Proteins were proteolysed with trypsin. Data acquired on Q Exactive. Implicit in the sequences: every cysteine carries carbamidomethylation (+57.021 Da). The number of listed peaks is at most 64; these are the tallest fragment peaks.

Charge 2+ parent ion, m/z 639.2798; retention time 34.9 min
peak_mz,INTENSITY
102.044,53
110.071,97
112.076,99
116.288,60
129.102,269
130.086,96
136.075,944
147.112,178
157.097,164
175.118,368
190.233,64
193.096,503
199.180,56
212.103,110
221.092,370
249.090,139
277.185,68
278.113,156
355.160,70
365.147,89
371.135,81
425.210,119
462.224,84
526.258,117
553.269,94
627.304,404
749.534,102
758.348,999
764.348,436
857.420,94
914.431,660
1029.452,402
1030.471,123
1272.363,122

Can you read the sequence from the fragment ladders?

With m/z 639.2798 and charge 2+, the precursor has a neutral mass of 1276.545 Da.

We read the y series from the C-terminus, starting from water plus a proton (19.018):
y1 175.118: +156.100 = R
y3 425.210: +250.092 = a gap consistent with S + Y
y4 526.258: +101.048 = T
y5 627.304: +101.046 = T
y6 758.348: +131.044 = M
y7 857.420: +99.072 = V
y8 914.431: +57.011 = G
y9 1029.452: +115.021 = D
Subtract the last y ion from the whole peptide (MH+): 248.10 = a gap consistent with F + T, or M(+15.99) + T

Partial sequence: (248.10 Da)DGVMTT(250.092 Da)R.

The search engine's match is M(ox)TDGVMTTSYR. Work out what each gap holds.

- M(ox)T: calculated 248.083, observed 248.10
- SY: calculated 250.095, observed 250.092
Its calculated mass is 1276.543 Da, and the precursor gives 1276.545.

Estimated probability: 99%
Ion assignments:
129.102: int(GV-CO)
136.075: immonium Y
157.097: int(GV)
175.118: y1
221.092: a2
249.090: b2
425.210: y3
526.258: y4
627.304: y5
758.348: y6
857.420: y7
914.431: y8
1029.452: y9